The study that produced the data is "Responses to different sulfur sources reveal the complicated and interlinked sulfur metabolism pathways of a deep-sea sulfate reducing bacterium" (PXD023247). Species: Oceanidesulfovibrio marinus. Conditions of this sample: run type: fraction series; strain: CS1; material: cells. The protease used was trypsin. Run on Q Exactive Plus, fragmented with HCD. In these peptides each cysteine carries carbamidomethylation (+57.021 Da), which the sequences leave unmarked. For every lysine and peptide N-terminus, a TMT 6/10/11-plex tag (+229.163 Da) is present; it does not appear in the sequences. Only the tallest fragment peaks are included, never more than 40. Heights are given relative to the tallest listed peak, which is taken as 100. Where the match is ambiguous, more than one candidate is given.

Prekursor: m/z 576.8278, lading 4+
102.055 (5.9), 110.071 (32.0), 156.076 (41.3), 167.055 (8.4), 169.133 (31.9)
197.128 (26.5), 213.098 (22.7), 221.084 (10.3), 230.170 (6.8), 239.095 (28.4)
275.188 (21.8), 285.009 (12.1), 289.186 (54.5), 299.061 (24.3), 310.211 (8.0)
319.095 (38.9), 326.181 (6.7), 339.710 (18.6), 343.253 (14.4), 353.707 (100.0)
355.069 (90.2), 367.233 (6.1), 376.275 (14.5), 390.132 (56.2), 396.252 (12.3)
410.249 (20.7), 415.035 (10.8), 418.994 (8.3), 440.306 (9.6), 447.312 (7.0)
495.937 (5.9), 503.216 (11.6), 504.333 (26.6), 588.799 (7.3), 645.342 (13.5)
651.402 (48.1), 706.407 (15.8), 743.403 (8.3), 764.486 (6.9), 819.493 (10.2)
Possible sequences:
#1 LPHEIPVLGVCLGHQVLGH, confident, 99%
Modified residues: only the fixed ones
Elemental formula: C102[13C]4H171N28[15N]O26S
Theoretical neutral mass: 2303.2775 Da
Protein: Aminodeoxychorismate/anthranilate synthase component II (DQK91_05020, A0A6P1ZJX3)
Protein positions: 70-88
Measured neutral mass: 2303.282 Da
Specificity: one end was not made by the enzyme
Fragment annotation:
156.076 y(1)
213.098 y(2)
326.181 y(3)
588.799 y(11)++
645.342 y(12)++
743.403 y(14)++
495.937 y(14)+++
343.253 b(1)
440.306 b(2)
289.186 b(3)++
706.407 b(4)
353.707 b(4)++
819.493 b(5)
410.249 b(5)++
169.133 PV-CO internal
197.128 PV internal
310.211 IPV internal
367.233 PVLG internal
102.055 imm E
110.071 imm H
230.170 intact tag